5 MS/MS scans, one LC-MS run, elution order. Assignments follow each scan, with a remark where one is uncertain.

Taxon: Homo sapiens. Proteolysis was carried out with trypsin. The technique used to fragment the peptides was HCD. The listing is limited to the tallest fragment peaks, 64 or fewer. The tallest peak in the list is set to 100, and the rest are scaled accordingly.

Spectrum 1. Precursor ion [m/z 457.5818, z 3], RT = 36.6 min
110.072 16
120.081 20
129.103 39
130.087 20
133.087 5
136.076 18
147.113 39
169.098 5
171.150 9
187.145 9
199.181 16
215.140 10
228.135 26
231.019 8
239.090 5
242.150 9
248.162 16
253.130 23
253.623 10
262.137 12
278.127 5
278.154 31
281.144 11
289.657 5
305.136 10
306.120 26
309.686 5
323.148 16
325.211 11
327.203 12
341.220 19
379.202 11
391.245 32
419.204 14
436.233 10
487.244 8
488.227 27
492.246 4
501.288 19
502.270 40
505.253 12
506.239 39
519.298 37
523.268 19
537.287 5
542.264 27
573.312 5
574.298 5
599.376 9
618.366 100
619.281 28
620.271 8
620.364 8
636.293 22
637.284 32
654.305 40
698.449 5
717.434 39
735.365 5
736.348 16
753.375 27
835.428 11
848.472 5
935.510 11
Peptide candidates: {"QGHLSMVVQLMK": 0.99}
Modified residues: none
Annotation:
mz,ion
110.072,H immonium
129.103,y1-H2O
130.087,y1-NH3
147.113,y1
228.135,VQ internal
242.150,QL internal
253.130,b5-H2O++
253.623,b5-NH3++
262.137,b5++
278.154,y2
305.136,b3-H2O
306.120,b3-NH3
309.686,y5++
323.148,b3
327.203,VVQ internal
341.220,VQL internal
391.245,y3
419.204,b4-NH3
436.233,b4
501.288,y4-H2O
502.270,y4-NH3
505.253,b5-H2O
506.239,b5-NH3
519.298,y4
523.268,b5
618.366,y5
636.293,b6-H2O
637.284,b6-NH3
654.305,b6
717.434,y6
735.365,b7-H2O
736.348,b7-NH3
753.375,b7
848.472,y7
935.510,y8

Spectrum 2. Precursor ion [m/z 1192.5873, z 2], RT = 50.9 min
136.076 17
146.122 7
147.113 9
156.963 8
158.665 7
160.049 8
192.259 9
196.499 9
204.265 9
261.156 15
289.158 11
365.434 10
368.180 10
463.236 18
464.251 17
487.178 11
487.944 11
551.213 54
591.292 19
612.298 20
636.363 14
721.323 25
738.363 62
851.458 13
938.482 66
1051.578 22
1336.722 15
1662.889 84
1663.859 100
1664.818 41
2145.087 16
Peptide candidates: {"AVTGYNDPETGN[Deamidated]IISLFQAMNK": 0.80, "AVTGYNDPETGNIISLFQAMNK via the M+1 peak": 0.10}
The extra dalton could be deamidation or an isotope peak.
Annotation for the first candidate:
mz,ion
136.076,Y immonium
147.113,y1
261.156,y2
463.236,y4
591.292,y5
721.323,b7
738.363,y6
851.458,y7
938.482,y8
1051.578,y9
1336.722,y12
1663.859,y15

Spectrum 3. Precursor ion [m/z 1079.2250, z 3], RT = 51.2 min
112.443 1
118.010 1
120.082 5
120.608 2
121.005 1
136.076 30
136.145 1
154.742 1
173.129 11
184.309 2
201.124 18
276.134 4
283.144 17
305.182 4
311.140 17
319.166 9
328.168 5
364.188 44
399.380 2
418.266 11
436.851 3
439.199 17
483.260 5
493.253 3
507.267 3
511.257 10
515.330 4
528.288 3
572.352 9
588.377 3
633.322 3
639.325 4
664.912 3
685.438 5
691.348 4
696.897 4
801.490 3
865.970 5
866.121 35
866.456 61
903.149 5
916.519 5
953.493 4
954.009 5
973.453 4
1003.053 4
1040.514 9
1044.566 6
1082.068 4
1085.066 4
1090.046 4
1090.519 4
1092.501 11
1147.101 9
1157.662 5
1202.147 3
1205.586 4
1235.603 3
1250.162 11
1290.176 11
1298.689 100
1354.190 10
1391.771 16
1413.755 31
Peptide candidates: {"SIYFQPPSFYVSAQDLPHIENGGVAVLTGK via the M+1 peak": 0.90}
Modified residues: none
Annotation:
mz,ion
120.082,F immonium
136.076,Y immonium
173.129,a2
201.124,b2
276.134,FQ internal
283.144,YF-CO internal
305.182,y3
311.140,YF internal
364.188,b3
418.266,y4
439.199,YFQ internal
483.260,a4
493.253,b4-H2O
511.257,b4
588.377,y6
639.325,b5
691.348,PPSFYV internal
801.490,y9
865.970,y17-NH3++
953.493,y19++
1003.053,y20++
1044.566,y11
1157.662,y12
1250.162,y24++
1290.176,y25-NH3++
1298.689,y25++
1354.190,y26-NH3++
1391.771,y14

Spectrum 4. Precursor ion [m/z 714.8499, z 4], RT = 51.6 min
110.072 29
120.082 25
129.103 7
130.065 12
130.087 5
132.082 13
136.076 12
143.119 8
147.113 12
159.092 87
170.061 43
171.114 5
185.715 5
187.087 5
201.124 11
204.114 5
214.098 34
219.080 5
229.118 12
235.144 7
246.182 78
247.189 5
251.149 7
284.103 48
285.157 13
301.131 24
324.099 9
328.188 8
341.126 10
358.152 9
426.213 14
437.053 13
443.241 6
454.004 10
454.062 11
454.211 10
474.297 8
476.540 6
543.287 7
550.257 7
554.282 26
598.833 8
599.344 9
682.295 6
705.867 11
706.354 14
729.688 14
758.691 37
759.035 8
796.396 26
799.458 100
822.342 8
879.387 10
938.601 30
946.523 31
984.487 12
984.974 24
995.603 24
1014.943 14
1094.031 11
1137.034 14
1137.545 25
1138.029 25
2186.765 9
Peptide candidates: {"WNGLLSAM[Oxidation]ADADHFDIHFPLDLDVK": 0.90}
Modified residues: oxidation on M8
Annotation:
mz,ion
110.072,H immonium
120.082,F immonium
129.103,y1-H2O
130.087,y1-NH3
143.119,GL-CO internal
147.113,y1
159.092,W immonium
171.114,GL internal
201.124,LS internal
219.080,AM[Oxidation] internal
229.118,DI internal
246.182,y2
251.149,IH internal
284.103,b2-NH3
285.157,NGL internal
301.131,b2
328.188,LDV internal
341.126,b3-NH3
358.152,b3
454.211,b4-NH3
474.297,y4
554.282,PLDLD internal
598.833,y10++
799.458,y7
822.342,b15-NH3++
946.523,y8
984.487,y17++
1137.034,y20++
1137.545,y20++ M+1

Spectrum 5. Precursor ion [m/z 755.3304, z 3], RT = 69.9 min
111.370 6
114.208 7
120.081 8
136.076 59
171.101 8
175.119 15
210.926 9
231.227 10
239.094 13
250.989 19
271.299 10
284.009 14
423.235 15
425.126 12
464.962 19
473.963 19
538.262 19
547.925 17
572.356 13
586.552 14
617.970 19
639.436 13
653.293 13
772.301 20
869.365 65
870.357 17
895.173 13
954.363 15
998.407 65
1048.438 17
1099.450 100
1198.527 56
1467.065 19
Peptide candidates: {"N[Deamidated]NSDQMVYIVTEDTDDFTR": 0.40, "NN[Deamidated]SDQMVYIVTEDTDDFTR": 0.30, "NNSDQ[Deamidated]MVYIVTEDTDDFTR": 0.10, "NNSDQMVYIVTEDTDDFTR via the M+1 peak": 0.05}
Annotation for the first candidate:
mz,ion
120.081,F immonium
136.076,Y immonium
175.119,y1
423.235,y3
538.262,y4
653.293,y5
772.301,b7-H2O
869.365,y7
998.407,y8
1048.438,b9-H2O
1099.450,y9
1198.527,y10